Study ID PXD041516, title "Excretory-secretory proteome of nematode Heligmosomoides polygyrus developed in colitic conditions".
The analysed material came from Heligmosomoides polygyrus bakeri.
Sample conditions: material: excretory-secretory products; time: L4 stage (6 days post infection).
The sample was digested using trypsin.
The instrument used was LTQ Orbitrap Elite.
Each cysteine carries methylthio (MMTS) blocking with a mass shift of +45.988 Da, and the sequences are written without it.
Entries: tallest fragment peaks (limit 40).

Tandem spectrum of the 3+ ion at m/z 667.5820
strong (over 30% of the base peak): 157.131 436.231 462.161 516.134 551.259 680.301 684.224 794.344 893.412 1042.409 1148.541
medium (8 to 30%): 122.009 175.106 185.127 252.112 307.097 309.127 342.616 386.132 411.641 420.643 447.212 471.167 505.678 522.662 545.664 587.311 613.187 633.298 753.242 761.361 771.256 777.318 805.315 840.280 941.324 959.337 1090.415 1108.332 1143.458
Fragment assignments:
252.11 b2
307.10 b5^2
342.62 b6^2
386.13 b7^2
420.64 b8-H2O^2
436.23 y4
447.21 y8^2
471.17 b9-H2O^2
516.13 b4
545.66 b10-H2O^2
551.26 y5
613.19 b5
680.30 y6
684.22 b6
753.24 b7-H2O
771.26 b7
777.32 y7-NH3
794.34 y7
840.28 b16^2
893.41 y8
941.32 b9-H2O
959.34 b9
1042.41 y9
1108.33 b10
1143.46 y10
Proposed sequence: HNCDPASSTCVNEDGGFR
Reliability: high
Mods: only the fixed ones; Chemical formula: C77H117N25O30S4; Calculated mass: 1999.7281 Da; Precursor mass error: -2.0 ppm; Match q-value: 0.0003; Protein match: EGF-like domain-containing protein (HPBE_LOCUS13416, A0A183FXV5); Taxon: Heligmosomoides polygyrus